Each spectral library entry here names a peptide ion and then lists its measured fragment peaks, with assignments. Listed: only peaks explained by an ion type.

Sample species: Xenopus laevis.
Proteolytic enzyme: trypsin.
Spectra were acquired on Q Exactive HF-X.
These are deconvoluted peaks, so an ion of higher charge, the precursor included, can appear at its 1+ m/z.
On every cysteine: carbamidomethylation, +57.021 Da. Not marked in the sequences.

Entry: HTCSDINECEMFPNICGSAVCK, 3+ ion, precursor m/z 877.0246
102.055 9 imm. E
104.053 10 imm. M
120.081 26 imm. F
129.102 17 y1-H2O+
133.043 7 imm. C(cam)
147.113 3 y1+
212.103 14 int(PN)
290.080 7 int(EC)
307.143 12 y2+
325.187 5 int(PNI)
601.204 8 b5+
621.301 7 y6+
714.286 18 b6+
781.333 16 y7+
828.328 11 b7+
894.418 11 y8+
957.370 31 b8+
1008.459 5 y9+
1105.511 100 y10+
1246.442 28 b10+
1252.580 15 y11+
1377.486 17 b11+
1524.552 14 b12+
Confidence in the match: 99%

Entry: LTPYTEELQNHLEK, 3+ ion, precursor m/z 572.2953
110.072 21 imm. H
129.102 52 y1-H2O+
130.087 19 y1-NH3+
136.076 30 imm. Y
147.113 46 y1+
187.144 58 a2+
215.139 33 b2+
640.340 18 y5+
768.400 19 y6+
1010.526 15 y8+
1240.615 56 y10+
1403.679 37 y11+
1482.720 22 y12-H2O+
1500.731 100 y12+
Confidence in the match: 99%

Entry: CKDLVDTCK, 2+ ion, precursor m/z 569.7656
129.102 100 y1-H2O+
130.086 17 y1-NH3+
133.043 30 a1+
147.113 39 y1+
271.122 12 b2-H2O+
272.106 20 b2-NH3+
289.132 16 b2+
307.144 40 y2+
404.160 14 b3+
408.191 21 y3+
523.219 24 y4+
622.287 12 y5+
850.399 36 y7+
Confidence in the match: 99%

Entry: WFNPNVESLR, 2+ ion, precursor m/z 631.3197
120.081 6 imm. F
159.092 53 imm. W
175.119 10 y1+
201.123 3 int(SL)
212.103 6 int(NP)
306.160 42 a2+
334.155 12 b2+
375.235 8 y3+
407.725 11 y7++
431.172 9 b3-NH3+
504.275 11 y4+
603.345 6 y5+
797.412 3 y7-NH3+
814.441 100 y7+
928.484 75 y8+
1075.554 24 y9+
Confidence in the match: 99%